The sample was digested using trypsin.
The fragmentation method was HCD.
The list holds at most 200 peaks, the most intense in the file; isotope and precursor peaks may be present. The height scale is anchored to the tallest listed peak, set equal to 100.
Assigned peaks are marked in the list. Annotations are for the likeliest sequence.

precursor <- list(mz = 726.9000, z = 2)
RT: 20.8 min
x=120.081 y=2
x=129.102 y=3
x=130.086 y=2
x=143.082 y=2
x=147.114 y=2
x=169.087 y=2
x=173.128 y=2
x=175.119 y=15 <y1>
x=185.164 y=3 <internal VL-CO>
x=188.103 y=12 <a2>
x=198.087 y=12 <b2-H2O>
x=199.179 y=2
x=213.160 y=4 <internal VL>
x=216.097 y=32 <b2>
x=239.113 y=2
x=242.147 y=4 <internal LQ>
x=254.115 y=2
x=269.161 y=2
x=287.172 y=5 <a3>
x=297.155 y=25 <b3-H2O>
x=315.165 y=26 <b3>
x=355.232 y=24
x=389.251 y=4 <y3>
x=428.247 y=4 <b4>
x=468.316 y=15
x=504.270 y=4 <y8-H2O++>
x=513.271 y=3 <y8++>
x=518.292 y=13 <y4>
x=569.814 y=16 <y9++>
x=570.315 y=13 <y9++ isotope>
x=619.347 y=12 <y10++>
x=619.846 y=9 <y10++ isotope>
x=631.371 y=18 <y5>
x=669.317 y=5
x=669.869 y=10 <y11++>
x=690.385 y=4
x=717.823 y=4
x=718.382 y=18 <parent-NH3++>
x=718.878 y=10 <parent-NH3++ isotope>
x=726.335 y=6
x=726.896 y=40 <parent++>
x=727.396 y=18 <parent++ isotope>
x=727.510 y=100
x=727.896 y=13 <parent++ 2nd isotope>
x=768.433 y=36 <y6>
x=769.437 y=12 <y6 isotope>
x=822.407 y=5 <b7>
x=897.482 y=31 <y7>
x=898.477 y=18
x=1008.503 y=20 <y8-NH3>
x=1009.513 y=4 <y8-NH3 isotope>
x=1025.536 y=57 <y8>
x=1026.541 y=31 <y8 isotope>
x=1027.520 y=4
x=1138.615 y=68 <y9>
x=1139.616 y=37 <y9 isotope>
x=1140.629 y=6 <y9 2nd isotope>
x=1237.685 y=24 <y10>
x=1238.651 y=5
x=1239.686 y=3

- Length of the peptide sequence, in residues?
  12 residues.

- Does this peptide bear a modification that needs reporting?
  Yes. Modification entry: deamidation on Q6.

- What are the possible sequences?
  1. NTVLQQ(deam)HLETLR - 90%

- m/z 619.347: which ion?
  m/z 619.347: y10++, the last 10 residues (VLQQHLETLR), charge 2+.